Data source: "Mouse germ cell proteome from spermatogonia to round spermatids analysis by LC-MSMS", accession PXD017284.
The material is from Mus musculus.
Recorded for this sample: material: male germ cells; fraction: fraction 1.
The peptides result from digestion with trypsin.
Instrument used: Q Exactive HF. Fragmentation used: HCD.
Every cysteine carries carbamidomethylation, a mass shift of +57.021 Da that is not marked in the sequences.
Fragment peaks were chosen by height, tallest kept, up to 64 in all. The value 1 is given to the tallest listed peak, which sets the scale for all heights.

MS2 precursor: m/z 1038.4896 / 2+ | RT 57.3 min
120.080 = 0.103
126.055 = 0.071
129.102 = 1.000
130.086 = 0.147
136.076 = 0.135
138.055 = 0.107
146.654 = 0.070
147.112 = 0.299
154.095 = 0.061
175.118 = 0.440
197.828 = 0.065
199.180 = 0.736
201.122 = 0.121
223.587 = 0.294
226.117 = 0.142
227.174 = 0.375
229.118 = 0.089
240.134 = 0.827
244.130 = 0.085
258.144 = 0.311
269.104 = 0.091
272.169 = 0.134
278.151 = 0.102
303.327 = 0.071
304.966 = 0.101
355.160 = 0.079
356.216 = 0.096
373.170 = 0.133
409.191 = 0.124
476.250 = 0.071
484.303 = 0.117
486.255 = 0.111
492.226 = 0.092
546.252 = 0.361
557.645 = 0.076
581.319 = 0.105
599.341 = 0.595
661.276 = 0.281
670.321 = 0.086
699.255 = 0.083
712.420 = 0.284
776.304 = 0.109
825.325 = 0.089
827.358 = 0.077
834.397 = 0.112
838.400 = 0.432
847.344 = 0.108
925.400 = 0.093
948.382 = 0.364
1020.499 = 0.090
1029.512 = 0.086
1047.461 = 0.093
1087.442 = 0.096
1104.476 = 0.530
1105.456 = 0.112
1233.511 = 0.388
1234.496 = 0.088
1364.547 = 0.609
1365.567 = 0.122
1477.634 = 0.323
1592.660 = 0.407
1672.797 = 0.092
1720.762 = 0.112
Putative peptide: IIEKDIMEGVTADDHMMK (prob. 99%)
Precursor error: -4.4 ppm
Matched intensity: 75%
Backbone bonds with an ion: 16 of 17
Stretches of unproven order: none
Annotation: y(1)-H2O at 129.102, y(1)-NH3 at 130.086, y(1) at 147.112, a(2) at 199.180, int VT at 201.122, b(2) at 227.174, int DI at 229.118, int EK-H2O at 240.134, int KD at 244.130, int EK at 258.144, int HM at 269.104, y(2) at 278.151, int EKD-H2O at 355.160, b(3) at 356.216, int EKD at 373.170, y(3) at 409.191, b(4) at 484.303, int IEKD at 486.255, y(4) at 546.252, b(5)-H2O at 581.319, b(5) at 599.341, y(5) at 661.276, b(6) at 712.420, y(6) at 776.304, b(15)++ at 834.397, y(7) at 847.344, y(16)++ at 925.400, y(8) at 948.382, b(9) at 1029.512, y(9) at 1047.461, y(10)-NH3 at 1087.442, y(10) at 1104.476, y(11) at 1233.511, y(12) at 1364.547, y(13) at 1477.634, y(14) at 1592.660, y(15) at 1720.762